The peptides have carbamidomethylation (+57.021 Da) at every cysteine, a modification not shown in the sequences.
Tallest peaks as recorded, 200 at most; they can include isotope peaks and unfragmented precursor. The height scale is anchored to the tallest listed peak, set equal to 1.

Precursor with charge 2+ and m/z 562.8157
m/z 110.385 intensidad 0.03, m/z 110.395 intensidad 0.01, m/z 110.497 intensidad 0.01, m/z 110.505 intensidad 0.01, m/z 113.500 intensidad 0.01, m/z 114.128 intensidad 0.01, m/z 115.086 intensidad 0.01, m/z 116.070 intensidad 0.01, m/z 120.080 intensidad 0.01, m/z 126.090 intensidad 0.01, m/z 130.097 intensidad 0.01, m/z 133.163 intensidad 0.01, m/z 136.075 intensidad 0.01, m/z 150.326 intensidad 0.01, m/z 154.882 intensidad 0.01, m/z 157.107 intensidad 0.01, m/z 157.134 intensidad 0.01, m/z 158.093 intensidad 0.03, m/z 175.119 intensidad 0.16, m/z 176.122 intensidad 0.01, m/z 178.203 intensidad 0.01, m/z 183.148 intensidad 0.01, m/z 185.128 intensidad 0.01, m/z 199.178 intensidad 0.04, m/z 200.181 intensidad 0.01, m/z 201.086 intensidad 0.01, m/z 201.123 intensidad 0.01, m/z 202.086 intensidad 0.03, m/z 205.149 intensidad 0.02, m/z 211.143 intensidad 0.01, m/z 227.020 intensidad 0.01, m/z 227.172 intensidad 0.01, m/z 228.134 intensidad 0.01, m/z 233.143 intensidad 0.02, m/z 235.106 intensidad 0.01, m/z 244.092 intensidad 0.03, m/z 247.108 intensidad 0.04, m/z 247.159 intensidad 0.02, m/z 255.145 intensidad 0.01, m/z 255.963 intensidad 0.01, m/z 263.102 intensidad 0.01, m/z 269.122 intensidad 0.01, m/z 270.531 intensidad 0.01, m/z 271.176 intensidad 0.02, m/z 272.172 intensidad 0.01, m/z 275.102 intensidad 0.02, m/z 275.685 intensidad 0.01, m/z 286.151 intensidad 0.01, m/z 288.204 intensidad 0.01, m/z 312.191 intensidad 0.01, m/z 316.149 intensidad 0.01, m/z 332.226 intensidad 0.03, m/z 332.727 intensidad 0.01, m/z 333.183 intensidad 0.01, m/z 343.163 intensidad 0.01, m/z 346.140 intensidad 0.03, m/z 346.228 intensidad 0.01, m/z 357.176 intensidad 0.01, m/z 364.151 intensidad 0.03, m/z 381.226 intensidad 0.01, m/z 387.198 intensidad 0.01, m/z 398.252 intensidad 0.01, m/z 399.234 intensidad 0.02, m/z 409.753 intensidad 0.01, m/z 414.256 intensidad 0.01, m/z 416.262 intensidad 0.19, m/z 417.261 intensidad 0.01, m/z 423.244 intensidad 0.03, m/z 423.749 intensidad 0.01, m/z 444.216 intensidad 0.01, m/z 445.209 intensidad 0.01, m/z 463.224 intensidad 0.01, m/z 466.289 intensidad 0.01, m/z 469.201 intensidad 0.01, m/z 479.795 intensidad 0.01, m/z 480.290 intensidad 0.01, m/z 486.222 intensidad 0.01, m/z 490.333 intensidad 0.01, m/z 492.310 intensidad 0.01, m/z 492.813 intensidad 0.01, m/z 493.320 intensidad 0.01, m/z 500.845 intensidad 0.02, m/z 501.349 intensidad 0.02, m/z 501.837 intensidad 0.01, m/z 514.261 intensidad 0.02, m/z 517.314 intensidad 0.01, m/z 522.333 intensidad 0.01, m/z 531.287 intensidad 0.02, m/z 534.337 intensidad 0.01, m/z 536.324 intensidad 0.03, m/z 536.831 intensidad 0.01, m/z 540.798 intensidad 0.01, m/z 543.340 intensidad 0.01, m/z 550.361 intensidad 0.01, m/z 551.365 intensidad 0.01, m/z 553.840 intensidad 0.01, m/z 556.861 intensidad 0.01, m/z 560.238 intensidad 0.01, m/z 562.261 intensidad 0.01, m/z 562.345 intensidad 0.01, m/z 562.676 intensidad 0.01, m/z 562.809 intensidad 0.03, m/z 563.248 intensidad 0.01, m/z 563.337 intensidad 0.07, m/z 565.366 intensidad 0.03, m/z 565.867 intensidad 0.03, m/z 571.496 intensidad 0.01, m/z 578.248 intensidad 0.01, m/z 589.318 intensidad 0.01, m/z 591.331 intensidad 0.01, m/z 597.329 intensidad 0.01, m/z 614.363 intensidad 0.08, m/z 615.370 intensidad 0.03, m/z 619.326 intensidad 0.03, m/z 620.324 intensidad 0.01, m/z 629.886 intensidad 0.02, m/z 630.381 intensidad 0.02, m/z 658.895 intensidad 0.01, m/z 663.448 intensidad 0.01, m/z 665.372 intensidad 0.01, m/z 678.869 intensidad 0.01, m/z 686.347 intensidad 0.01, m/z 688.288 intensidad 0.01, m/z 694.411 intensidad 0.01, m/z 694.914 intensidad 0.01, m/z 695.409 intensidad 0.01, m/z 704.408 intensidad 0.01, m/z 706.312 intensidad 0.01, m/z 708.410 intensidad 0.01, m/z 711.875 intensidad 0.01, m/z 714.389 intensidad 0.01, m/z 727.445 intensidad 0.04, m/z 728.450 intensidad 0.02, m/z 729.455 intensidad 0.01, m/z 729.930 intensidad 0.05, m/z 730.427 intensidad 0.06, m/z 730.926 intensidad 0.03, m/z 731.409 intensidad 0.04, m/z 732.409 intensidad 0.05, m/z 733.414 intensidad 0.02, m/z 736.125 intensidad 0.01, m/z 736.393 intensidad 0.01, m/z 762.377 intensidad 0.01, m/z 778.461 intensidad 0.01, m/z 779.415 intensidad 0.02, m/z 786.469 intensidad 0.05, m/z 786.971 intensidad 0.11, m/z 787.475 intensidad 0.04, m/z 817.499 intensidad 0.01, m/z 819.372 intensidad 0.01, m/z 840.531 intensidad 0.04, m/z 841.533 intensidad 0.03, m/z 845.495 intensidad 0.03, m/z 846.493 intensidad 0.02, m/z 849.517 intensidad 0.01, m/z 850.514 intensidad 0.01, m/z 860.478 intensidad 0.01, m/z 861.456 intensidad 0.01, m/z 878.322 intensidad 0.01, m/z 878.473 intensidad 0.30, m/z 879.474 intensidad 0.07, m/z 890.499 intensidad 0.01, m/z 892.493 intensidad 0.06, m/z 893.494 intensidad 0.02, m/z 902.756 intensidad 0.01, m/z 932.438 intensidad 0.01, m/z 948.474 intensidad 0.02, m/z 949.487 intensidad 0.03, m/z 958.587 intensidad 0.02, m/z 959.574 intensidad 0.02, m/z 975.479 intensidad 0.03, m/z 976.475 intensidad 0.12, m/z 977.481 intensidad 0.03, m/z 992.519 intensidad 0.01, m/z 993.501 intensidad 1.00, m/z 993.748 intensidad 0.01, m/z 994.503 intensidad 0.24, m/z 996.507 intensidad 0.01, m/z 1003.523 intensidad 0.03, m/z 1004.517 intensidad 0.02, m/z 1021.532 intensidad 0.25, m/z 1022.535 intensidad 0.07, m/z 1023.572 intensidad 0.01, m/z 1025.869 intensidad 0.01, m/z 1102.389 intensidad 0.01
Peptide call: (me2+4)-AELNEFLTR
Est. probability: 0.85
Lower-ranked matches: (me2+4)-AELNEFTLR - 0.05
Two adjacent residues could be the other way round.
Mods: a deuterated dimethyl label on the N-terminus
Error: -0.6 ppm
Matched intensity: 15%
Bond coverage: 7 of 8
Precursor neutral mass: 1123.617 Da
Stretches of unproven order: L7-T8
Ions assigned, taking the likeliest candidate:
m/z 120.080: imm(F)
m/z 157.107: y1-H2O
m/z 158.093: y1-NH3
m/z 175.119: y1
m/z 176.122: y1 13C
m/z 205.149: a2
m/z 233.143: b2
m/z 333.183: y5 2+
m/z 346.228: b3
m/z 536.324: y4
m/z 589.318: b5
m/z 665.372: y5
m/z 736.393: b6
m/z 762.377: y6-NH3
m/z 779.415: y6
m/z 892.493: y7
m/z 893.494: y7 13C
m/z 1003.523: y8-H2O
m/z 1021.532: y8
m/z 1022.535: y8 13C

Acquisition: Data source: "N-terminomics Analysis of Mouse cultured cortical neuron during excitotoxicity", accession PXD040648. Origin (species): Mus musculus. Sample details: strain: C57BL/6; material: primary cortical neurons (embryonic, 7 days in vitro); medium: neurobasal medium with B27; extract: N-terminal peptide enrichment (TAILS); fraction: fraction 1. Proteolysis: trypsin. Data were collected with HCD fragmentation on LTQ Orbitrap.